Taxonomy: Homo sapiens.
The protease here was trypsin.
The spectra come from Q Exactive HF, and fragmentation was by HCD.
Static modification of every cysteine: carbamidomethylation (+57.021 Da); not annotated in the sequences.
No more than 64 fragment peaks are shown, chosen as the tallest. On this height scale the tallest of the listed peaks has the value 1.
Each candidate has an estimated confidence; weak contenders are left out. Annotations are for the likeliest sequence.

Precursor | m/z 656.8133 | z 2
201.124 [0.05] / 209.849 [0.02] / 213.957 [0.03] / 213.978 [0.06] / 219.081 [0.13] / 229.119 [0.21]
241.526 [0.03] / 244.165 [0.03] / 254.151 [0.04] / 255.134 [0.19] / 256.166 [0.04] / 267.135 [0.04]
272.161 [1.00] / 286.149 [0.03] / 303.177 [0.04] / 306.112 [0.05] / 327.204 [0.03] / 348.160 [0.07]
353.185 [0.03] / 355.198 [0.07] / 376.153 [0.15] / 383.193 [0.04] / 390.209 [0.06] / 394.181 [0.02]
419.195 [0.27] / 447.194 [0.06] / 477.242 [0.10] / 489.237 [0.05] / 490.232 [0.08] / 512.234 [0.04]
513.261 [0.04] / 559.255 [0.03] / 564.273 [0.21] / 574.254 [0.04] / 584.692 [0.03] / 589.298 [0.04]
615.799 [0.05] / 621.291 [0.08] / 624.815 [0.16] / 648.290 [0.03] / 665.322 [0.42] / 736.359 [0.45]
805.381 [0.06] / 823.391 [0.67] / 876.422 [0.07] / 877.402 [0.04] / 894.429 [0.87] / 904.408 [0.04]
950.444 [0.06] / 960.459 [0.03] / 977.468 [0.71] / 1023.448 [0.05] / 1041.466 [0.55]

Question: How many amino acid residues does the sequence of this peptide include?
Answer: Peptide length = 12 residues.

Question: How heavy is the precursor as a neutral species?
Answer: The expression (m/z − 1.00728) × 2 evaluates to 1311.612 Da.

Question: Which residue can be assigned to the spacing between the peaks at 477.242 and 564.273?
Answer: Taking the difference yields 87.031, in agreement with serine (S), residue mass 87.032.

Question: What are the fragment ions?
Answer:
y2 +QR	303.18
y3 +S	390.21
y4 +S	477.24
y5 +S	564.27
y6 +T	665.32
y7 +A	736.36
y8 +S	823.39
y9 +A	894.43
y10 +M(ox)	1041.47
y11^2 +K(lac)	621.29
b2 +AK(lac)	272.16
b3 +M(ox)	419.20
b4 +A	490.23
y2-NH3	286.15
y8-H2O	805.38
y9-H2O	876.42
y9-NH3	877.40
y10-CH4SO	977.47
y10-H2O	1023.45
y10-H2O^2	512.23
y11-CH4SO^2	589.30
b2-H2O	254.15
b2-NH3	255.13
b3-CH4SO	355.20
b5-H2O	559.26
a2	244.17
prec-CH4SO^2	624.82
int(M(ox)A)	219.08
int(M(ox)AS)	306.11
int(K(lac)M(ox))	348.16

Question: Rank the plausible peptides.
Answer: AK(lac)M(ox)ASATSSSQR (probable)

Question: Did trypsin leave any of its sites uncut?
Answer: None present.

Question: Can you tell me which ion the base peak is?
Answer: Ion: b2. m/z: 272.161. Corresponds to the first 2 residues (AK), charge 1+.

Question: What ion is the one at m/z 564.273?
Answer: The ion y5 accounts for m/z 564.273: the last 5 residues (SSSQR), charge 1+.

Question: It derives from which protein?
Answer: E3 ubiquitin-protein ligase UHRF1 (UHRF1, Q96T88), residues 384 to 395.